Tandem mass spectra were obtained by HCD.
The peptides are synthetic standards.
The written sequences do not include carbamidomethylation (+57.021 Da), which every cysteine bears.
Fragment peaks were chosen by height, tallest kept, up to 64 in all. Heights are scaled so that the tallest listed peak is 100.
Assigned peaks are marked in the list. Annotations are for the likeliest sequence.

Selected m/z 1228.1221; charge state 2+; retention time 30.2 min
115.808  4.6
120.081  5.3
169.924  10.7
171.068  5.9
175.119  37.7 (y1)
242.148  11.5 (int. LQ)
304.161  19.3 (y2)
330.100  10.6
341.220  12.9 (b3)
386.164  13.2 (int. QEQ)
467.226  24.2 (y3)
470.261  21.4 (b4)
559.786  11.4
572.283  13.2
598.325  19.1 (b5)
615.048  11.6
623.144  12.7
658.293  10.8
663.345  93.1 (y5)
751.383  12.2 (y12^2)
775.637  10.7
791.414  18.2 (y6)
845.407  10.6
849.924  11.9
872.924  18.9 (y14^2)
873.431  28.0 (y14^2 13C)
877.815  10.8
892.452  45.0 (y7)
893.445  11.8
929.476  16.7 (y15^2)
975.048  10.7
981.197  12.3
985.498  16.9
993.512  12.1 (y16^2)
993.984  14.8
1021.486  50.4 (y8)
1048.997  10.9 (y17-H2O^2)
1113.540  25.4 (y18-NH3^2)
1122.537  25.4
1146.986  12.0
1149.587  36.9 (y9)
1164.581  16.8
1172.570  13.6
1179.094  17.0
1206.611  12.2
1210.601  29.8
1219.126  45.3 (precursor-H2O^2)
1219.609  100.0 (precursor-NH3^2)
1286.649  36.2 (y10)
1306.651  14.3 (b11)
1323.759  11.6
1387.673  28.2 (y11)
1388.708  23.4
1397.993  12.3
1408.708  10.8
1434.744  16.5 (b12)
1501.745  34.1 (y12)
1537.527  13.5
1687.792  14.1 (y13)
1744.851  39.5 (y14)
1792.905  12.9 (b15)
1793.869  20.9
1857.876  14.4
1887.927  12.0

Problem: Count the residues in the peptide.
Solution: 20 residues in total.

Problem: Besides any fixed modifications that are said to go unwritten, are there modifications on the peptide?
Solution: No, there is none to report.

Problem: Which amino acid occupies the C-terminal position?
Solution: R, arginine.

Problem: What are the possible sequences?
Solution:
1) VLQEQLGWNTHKETQPVYER - 99%

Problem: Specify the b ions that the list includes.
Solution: b3, b4, b5, b11, b12 and b15.